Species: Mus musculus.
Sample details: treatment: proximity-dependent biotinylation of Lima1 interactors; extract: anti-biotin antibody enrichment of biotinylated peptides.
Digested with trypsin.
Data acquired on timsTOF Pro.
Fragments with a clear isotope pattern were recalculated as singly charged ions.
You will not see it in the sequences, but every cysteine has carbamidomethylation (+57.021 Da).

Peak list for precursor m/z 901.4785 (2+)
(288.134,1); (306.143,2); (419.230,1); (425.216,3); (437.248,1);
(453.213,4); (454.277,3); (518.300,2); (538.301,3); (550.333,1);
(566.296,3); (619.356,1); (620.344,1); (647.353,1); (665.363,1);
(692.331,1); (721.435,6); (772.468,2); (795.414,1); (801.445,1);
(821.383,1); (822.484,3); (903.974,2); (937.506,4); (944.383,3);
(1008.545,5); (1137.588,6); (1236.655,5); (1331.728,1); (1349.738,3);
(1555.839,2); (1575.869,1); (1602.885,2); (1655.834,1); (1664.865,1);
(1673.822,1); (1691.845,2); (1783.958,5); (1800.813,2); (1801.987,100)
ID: FTGFIVEADTPGIHIGK
Reliability: very strong
Elemental formula: C84H128N20O24
Calculated monoisotopic mass: 1800.9410 Da
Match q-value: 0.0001
Organism: Mus musculus
Observed mass: 1800.942 Da
Order not fixed by the main ion series: F1-G3, P11-I13, H14-G16
Peak annotations: 288.134: b3-18, 306.143: b3, 419.230: TGFI internal, 425.216: a4, 437.248: y4-17, 453.213: b4, 454.277: y4, 538.301: a5, 550.333: y5-17, 566.296: b5, 647.353: b6-18, 665.363: b6, 721.435: y7, 822.484: y8, 937.506: y9, 1008.545: y10, 1137.588: y11, 1236.655: y12, 1331.728: y13-18, 1349.738: y13, 1655.834: b16